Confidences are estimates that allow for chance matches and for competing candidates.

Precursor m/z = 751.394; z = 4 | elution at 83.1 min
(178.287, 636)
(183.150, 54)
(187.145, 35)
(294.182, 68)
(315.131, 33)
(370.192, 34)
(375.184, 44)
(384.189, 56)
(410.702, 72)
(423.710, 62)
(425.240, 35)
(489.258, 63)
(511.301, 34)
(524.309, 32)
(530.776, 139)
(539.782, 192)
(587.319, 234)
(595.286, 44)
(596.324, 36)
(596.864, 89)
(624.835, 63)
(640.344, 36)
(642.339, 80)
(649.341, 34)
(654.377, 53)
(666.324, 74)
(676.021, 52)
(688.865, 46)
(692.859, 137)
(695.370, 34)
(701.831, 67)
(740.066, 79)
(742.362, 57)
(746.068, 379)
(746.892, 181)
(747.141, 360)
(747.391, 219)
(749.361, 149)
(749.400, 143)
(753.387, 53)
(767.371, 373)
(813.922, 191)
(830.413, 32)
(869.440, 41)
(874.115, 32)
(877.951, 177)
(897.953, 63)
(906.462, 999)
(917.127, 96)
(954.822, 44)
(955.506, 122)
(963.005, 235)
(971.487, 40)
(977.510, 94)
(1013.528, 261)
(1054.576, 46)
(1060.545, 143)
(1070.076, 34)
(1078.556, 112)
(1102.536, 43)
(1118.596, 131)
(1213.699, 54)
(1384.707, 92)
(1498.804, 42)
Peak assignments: {"int(QDA)": 315.131, "b7-H2O++": 375.184, "b7++": 384.189, "b8-H2O++": 423.710, "b9++": 489.258, "y4": 511.301, "b10-H2O++": 530.776, "b10++": 539.782, "b11-H2O++": 587.319, "b5": 595.286, "b11++": 596.324, "b12++": 624.835, "y5": 640.344, "y17+++": 642.339, "y11++": 649.341, "b6": 666.324, "y18+++": 676.021, "b13++": 688.865, "y12++": 692.859, "y20+++": 746.068, "p-H2O++++": 746.892, "p-NH3++++": 747.141, "p-NH3++++ isotope": 747.391, "b7-H2O": 749.361, "y13++": 749.400, "b14++": 753.387, "b7": 767.371, "y14++": 813.922, "y15-NH3++": 869.440, "y15++": 877.951, "y16-NH3++": 897.953, "y16++": 906.462, "y8": 955.506, "y17++": 963.005, "b9": 977.510, "y18++": 1013.528, "y9": 1054.576, "b10-H2O": 1060.545, "y19++": 1070.076, "b10": 1078.556, "y20++": 1118.596, "y12": 1384.707}
Interpretation: THLQDATPLTLGQEISGWVAMLEHNLK, 0.99
PTMs: none; Formula: C133H212N36O41S; Theoretical neutral mass: 3001.5331 Da; Share of listed intensity explained: 78%; Cleavages seen: 16 of 26; Protein: Fumarate hydratase class II (fumC, Q8X769); Residues: 187-213; Order taken from the database: T1-D5, G17-W18, A20-L22, H24-K27

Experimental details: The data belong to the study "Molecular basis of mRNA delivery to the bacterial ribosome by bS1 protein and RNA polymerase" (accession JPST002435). Sample source (organism): Escherichia coli. Conditions of this sample: fraction: peptide SEC fraction 6. Cleavage enzyme: trypsin. Fragmentation was carried out by HCD, with Orbitrap Fusion Lumos as the instrument.